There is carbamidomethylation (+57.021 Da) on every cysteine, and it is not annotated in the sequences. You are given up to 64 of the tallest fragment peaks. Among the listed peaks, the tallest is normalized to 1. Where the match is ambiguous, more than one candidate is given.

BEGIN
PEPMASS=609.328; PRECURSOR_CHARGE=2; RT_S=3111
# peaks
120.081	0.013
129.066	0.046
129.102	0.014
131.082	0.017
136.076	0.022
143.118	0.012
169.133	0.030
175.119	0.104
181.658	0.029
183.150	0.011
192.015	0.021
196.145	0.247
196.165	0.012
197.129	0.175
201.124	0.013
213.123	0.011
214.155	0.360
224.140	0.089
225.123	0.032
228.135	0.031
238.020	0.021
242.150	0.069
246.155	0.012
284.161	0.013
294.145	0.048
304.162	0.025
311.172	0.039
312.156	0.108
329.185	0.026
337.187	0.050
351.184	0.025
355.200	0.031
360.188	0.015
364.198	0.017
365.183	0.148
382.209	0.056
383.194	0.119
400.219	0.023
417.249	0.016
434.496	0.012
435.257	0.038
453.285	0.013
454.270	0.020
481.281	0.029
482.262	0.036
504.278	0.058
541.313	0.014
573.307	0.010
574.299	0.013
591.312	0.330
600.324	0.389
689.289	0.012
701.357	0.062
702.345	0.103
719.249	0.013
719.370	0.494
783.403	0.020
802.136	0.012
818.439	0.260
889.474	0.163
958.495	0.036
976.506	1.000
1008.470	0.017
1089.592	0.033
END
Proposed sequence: QISAVQSSLER [99%]
PTMs: none
Elemental formula: C50H88N16O19
Calculated mass: 1216.6412 Da
Intensity explained: 78%
Bonds covered: 10 of 10
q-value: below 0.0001
Measured neutral mass: 1216.641 Da
Fragment annotation: y1 = 175.119; internal-IS = 201.124; a2 = 214.155; b2-H2O = 224.140; b2-NH3 = 225.123; internal-VQ = 228.135; b2 = 242.150; y2 = 304.162; b3-H2O = 311.172; b3-NH3 = 312.156; b3 = 329.185; y6-H2O++ = 351.184; y6++ = 360.188; b4-H2O = 382.209; b4-NH3 = 383.194; b4 = 400.219; y3 = 417.249; b5-H2O = 481.281; b5-NH3 = 482.262; y4 = 504.278; y5 = 591.312; p-H2O++ = 600.324; y6-H2O = 701.357; y6-NH3 = 702.345; y6 = 719.370; b8-H2O = 783.403; y7 = 818.439; y8 = 889.474; y9-H2O = 958.495; y9 = 976.506; y10 = 1089.592

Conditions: Sample organism: Mycobacterium tuberculosis H37Rv. Protease used: trypsin. The spectra were recorded on Orbitrap Eclipse.